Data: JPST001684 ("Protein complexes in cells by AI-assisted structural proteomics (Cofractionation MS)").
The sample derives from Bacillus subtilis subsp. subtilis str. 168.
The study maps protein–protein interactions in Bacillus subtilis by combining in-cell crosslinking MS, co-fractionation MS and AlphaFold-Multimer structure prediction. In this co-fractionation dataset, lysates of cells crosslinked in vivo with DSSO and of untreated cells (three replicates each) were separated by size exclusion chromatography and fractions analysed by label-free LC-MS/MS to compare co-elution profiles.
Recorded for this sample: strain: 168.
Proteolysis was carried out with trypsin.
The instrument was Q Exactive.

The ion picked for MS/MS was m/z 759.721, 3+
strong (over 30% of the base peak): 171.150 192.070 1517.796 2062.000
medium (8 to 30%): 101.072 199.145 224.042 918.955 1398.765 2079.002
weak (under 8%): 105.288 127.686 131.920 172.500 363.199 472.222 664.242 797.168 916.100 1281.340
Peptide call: VVQDGNEHPIIGLDNEALSTR 0.60
Peak identities:
ion	m/z
y14-H2O	1517.796
a2	171.150
y19-NH3	2062.000
b2	199.145
imm(Q)	101.072
y19	2079.002
y13	1398.765
y3	363.199